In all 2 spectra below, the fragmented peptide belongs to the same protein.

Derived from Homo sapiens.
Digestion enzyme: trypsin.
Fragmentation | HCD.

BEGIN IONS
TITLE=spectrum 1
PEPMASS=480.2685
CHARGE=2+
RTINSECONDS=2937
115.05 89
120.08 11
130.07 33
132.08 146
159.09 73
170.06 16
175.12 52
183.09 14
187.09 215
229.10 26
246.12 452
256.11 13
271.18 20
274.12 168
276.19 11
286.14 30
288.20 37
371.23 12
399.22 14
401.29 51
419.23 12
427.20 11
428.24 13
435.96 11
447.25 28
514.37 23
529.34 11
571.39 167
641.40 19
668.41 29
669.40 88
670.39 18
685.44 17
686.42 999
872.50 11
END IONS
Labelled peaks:
175.12	y1 +R
288.20	y2 +L
401.29	y3 +I
514.37	y4 +L
571.39	y5 +G
686.42	y6 +N[+0.9840]
872.50	y7 +W
274.12	b2 +SW
271.18	y2-17
669.40	y6-17
428.24	y7-17^2
256.11	b2-18
246.12	a2
286.14	N[+0.9840]GL internal
399.22	N[+0.9840]GLI internal
159.09	imm W
Candidates:
#1 SWN[+0.9840]GLILR - 99%

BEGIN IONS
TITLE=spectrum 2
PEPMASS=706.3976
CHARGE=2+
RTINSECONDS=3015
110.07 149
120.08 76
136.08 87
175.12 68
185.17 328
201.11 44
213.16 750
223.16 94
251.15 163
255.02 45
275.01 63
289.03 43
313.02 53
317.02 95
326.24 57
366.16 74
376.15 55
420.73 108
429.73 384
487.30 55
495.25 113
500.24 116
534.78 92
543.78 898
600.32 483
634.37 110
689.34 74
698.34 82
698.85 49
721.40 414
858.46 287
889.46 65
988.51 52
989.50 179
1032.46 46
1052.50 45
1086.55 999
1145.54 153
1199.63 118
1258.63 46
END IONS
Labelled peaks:
175.12	y1 +R
487.30	y4 +AQL
634.37	y5 +F
721.40	y6 +S
858.46	y7 +H
429.73	y7^2
989.50	y8 +M
495.25	y8^2
1086.55	y9 +P
543.78	y9^2
1199.63	y10 +L
600.32	y10^2
213.16	b2 +IV
326.24	b3 +L
420.73	y7-18^2
534.78	y9-18^2
185.17	a2
366.16	PMH internal
110.07	imm H
120.08	imm F
Candidates:
#1 IVLPMHSFAQLR - 99%

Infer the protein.
Trafficking protein particle complex subunit 10 (TRAPPC10, P48553).

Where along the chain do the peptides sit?
SWNGLILR (278-285), IVLPMHSFAQLR (578-589).

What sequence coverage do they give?
A total of 20 of 1259 residues (2%).